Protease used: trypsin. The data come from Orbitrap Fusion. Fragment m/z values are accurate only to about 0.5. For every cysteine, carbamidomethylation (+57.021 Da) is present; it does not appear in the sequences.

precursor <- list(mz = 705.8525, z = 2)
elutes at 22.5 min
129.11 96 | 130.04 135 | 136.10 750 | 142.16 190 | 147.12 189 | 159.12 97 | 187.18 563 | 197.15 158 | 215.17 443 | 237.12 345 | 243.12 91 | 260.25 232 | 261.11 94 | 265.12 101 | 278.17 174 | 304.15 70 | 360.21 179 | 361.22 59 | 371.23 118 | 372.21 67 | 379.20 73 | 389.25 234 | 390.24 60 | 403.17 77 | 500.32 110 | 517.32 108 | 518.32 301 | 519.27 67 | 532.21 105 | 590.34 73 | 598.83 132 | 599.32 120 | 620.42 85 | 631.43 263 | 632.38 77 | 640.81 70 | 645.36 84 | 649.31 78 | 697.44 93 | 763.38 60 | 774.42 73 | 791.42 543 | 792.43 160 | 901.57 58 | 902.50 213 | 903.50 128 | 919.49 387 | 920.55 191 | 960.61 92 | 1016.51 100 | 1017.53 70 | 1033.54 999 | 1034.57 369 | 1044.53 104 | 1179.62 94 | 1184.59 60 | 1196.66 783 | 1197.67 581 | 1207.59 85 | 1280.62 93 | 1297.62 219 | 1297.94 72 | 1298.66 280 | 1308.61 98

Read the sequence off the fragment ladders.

Precursor: m/z 705.8525; charge: 2+; neutral mass: 1409.690 Da.

From a start of water plus a proton (19.018), the y ions read from the C-terminal end:
y1 147.12: +128.10 = K/Q
y2 260.25: +113.13 = L/I
y3 389.25: +129.00 = E
y4 518.32: +129.07 = E
y5 631.43: +113.11 = L/I
y6 791.42: +159.99 = C(+57.02)
y7 919.49: +128.07 = K/Q
y8 1033.54: +114.05 = N
y9 1196.66: +163.12 = Y
y10 1297.62: +100.96 = T
Last y ion to whole peptide (MH+): 113.08 = L/I

b ladder as read from the N-terminus, with a proton (1.007) as the base:
b2 215.17: +214.16 = a gap consistent with D + V, or L/I + T
b ion 620.42: +405.25 = an unassigned stretch

The sequence assigned to this spectrum is ITYNQCIEELK, and its computed mass is 1409.686 Da. The steps do not tell L from I or K from Q, so the letters chosen there are not shown by the ladders.

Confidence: 0.99
Assigned peaks: 147.12 -> y(1) +K, 260.25 -> y(2) +L, 389.25 -> y(3) +E, 518.32 -> y(4) +E, 631.43 -> y(5) +I, 791.42 -> y(6) +C, 919.49 -> y(7) +Q, 1033.54 -> y(8) +N, 517.32 -> y(8)²⁺, 1196.66 -> y(9) +Y, 598.83 -> y(9)²⁺, 1297.62 -> y(10) +T, 649.31 -> y(10)²⁺, 215.17 -> b(2) +IT, 620.42 -> b(5) +YNQ, 129.11 -> y(1)-H2O, 130.04 -> y(1)-NH3, 243.12 -> y(2)-NH3, 371.23 -> y(3)-H2O, 500.32 -> y(4)-H2O, 774.42 -> y(6)-NH3, 901.57 -> y(7)-H2O, 902.50 -> y(7)-NH3, 1016.51 -> y(8)-NH3, 1179.62 -> y(9)-NH3, 1280.62 -> y(10)-NH3, 197.15 -> b(2)-H2O, 360.21 -> b(3)-H2O, 763.38 -> b(6)-NH3, 187.18 -> a(2), 136.10 -> immonium Y, 390.24 -> y(3) iso1, 519.27 -> y(4) iso1, 632.38 -> y(5) iso1, 792.43 -> y(6) iso1, 903.50 -> y(7)-NH3 iso1, 920.55 -> y(7) iso1, 1017.53 -> y(8)-NH3 iso1, 1034.57 -> y(8) iso1, 1197.67 -> y(9) iso1